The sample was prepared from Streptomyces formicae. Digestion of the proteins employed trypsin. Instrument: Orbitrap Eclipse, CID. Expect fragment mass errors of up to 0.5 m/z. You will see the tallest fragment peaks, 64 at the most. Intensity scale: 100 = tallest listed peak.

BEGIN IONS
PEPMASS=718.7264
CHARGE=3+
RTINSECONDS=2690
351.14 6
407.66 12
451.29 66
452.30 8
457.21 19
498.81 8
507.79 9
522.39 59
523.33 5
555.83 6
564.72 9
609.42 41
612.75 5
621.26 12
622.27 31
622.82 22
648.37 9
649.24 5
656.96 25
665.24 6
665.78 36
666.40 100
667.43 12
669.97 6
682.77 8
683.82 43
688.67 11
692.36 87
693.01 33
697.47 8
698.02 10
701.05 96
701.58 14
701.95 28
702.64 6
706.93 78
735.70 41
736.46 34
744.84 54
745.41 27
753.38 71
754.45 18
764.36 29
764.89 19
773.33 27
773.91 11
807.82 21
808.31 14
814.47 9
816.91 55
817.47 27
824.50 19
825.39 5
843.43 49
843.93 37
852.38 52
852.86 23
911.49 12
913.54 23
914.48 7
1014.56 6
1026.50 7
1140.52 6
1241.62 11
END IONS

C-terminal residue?
Lysine (K).

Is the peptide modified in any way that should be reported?
Yes, this peptide has a TMTpro tag on the N-terminus and a TMTpro tag on K16.

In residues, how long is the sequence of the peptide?
16 residues.

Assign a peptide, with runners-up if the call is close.
[TMTpro]-HTSALVTNDSASGSAK[TMTpro]
Est. probability: 0.99
Alternative assignments: n/a

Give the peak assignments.
m/z 351.14: b4^2
m/z 407.66: b5^2
m/z 451.29: y1
m/z 452.30: y1 iso1
m/z 457.21: b6^2
m/z 507.79: b7^2
m/z 522.39: y2
m/z 523.33: y2 iso1
m/z 555.83: b8-H2O^2
m/z 564.72: b8^2
m/z 609.42: y3
m/z 621.26: y10^2
m/z 622.27: b9^2
m/z 648.37: y4-H2O
m/z 656.96: b10-H2O^2
m/z 665.78: b10^2
m/z 666.40: y4
m/z 667.43: y4 iso1
m/z 692.36: b11-H2O^2
m/z 701.58: b11^2
m/z 744.84: b12^2
m/z 753.38: y5
m/z 754.45: y5 iso1
m/z 764.36: b13-H2O^2
m/z 773.33: b13^2
m/z 814.47: b5
m/z 816.91: b14^2
m/z 824.50: y6
m/z 825.39: y6 iso1
m/z 843.43: b15-H2O^2
m/z 852.38: b15^2
m/z 911.49: y7
m/z 913.54: b6
m/z 914.48: b6 iso1
m/z 1014.56: b7
m/z 1026.50: y8
m/z 1140.52: y9
m/z 1241.62: y10

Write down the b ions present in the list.
b4, b5, b6, b7, b8, b9, b10, b11, b12, b13, b14 and b15.

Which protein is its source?
DNA polymerase III epsilon subunit (KY5_2824, A0A291Q889), residues 263 to 278.

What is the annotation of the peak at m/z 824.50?
The peak at m/z 824.50 is the ion y6, which here means the last 6 residues (ASGSAK), charge 1+.